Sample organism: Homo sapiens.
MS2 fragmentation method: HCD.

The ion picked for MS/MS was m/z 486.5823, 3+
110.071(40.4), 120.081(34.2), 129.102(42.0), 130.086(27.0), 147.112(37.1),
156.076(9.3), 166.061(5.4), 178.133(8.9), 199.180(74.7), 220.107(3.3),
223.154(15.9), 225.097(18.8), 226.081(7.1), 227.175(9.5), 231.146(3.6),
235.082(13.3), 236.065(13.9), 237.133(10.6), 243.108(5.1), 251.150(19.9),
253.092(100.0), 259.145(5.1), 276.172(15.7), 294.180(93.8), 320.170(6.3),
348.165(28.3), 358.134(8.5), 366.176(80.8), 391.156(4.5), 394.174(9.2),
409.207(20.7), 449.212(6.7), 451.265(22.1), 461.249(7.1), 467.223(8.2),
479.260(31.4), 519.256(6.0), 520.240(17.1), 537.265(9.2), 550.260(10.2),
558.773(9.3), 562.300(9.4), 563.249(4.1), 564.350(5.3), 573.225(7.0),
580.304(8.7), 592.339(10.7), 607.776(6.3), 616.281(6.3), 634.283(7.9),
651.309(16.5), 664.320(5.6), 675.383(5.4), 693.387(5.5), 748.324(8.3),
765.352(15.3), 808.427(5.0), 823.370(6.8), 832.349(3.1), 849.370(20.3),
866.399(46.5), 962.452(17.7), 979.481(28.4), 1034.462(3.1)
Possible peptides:
#1 LLDHITNNQDFK (confident)
Monoisotopic mass: 1456.7310 Da; Precursor mass error: -4.1 ppm; Bonds covered: 10 of 11; Source protein: Protein phosphatase 1A (PPM1A, P35813); Taxon: Homo sapiens; Measured neutral mass: 1456.725 Da
Labelled peaks:
110.071: imm. H
120.081: imm. F
129.102: y1-H2O+
130.086: y1-NH3+
147.112: y1+
199.180: a2+
223.154: int HI-CO
225.097: int DH-CO
227.175: b2+
243.108: int NQ
251.150: int HI
253.092: int DH
276.172: y2-H2O+
294.180: y2+
358.134: int NQD
366.176: int LDH
409.207: y3+
451.265: a4+
467.223: int DHIT
479.260: b4+
519.256: y4-H2O+
520.240: y4-NH3+
537.265: y4+
550.260: y9-NH3++
558.773: y9++
564.350: a5+
592.339: b5+
607.776: y10-NH3++
616.281: y10++
634.283: y5-NH3+
651.309: y5+
664.320: y11-NH3++
675.383: b6-H2O+
693.387: b6+
748.324: y6-NH3+
765.352: y6+
849.370: y7-NH3+
866.399: y7+
962.452: y8-NH3+
979.481: y8+